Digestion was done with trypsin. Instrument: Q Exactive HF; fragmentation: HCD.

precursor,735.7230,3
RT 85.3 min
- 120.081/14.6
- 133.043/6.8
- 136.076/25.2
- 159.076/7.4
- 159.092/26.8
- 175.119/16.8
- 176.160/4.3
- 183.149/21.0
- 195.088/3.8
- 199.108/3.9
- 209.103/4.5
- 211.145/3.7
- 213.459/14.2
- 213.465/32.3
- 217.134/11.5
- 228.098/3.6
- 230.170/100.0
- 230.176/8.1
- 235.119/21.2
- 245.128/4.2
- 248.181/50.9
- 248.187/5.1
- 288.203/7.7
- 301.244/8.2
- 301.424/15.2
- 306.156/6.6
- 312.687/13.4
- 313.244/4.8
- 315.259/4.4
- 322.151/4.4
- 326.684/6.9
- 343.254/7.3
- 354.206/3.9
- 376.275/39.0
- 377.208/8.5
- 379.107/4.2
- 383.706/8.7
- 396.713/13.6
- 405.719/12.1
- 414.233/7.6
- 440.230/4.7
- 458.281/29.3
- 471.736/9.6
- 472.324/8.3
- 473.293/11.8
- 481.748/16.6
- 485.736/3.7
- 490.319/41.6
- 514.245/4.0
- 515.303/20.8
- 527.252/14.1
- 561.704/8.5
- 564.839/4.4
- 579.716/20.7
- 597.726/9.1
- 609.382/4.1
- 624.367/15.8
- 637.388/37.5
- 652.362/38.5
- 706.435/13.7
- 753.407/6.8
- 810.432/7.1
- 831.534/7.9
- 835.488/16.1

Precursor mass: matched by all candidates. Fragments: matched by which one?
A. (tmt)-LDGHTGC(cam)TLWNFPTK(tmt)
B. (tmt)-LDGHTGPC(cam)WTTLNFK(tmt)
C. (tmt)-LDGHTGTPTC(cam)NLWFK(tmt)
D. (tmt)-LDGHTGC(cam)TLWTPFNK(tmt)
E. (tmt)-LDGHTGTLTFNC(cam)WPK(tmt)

D
Compare the matched b and y ions: 12 for A, 11 for B, 10 for C, 14 for D and 10 for E.

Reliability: secure
Assignments: 230.170 -> whole tag, 490.319 -> y2, 376.275 -> y1, 652.362 -> b4, 637.388 -> y3, 458.281 -> b2, 159.092 -> imm. W, 515.303 -> b3, 835.488 -> y5, 624.367 -> a4, 120.081 -> imm. F, 527.252 -> b8-H2O^2, 396.713 -> b6-H2O^2, 405.719 -> b6^2, 473.293 -> y2-NH3, 377.208 -> b5^2, 343.254 -> b1, 810.432 -> b6, 326.684 -> b4^2, 753.407 -> b5, 133.043 -> imm. C(cam), 315.259 -> a1, 485.736 -> b7^2